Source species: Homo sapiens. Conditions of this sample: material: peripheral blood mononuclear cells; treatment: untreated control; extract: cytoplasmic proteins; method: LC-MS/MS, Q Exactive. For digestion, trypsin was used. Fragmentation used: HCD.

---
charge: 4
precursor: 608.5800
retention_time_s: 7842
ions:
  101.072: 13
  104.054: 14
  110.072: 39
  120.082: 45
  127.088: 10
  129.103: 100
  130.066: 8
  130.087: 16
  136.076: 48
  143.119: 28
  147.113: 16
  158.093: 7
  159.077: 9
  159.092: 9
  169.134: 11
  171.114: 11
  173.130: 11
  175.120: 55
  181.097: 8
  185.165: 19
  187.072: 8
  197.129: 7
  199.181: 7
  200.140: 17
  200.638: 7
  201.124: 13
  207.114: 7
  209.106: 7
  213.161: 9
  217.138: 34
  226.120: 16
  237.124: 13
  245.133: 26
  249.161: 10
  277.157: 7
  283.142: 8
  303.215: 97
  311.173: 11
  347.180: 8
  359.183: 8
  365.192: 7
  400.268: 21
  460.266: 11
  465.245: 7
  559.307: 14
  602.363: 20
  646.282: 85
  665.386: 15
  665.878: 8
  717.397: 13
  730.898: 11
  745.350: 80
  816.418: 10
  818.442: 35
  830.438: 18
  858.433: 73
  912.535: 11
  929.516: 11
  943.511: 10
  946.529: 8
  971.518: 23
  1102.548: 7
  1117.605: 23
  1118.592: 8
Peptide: TERGSDVIIMLVGNKTDLADKR (near certain, 99%)
PTMs: none
Formula: C102H179N31O35S
Calculated mass: 2430.2901 Da
Error: +0.3 ppm
Share of listed intensity explained: 54%
Cleavages seen: 12 of 21
Observed mass: 2430.291 Da
Matched peaks: y1 = 175.120, y2 = 303.215, y5 = 602.363, y6 = 717.397, y7 = 818.442, y8 = 946.529, y10 = 1117.605, y10^2+ = 559.307, y12^2+ = 665.386, y13^2+ = 730.898, b6 = 646.282, b7 = 745.350, b8 = 858.433, b9 = 971.518, b10 = 1102.548, y1-17 = 158.093, y8-17 = 929.516, a8 = 830.438, internal AD-28 = 159.077, internal VI-28 = 185.165, internal AD = 187.072, internal VI = 213.161, internal IM-28 = 217.138, internal IM = 245.133, imm(M) = 104.054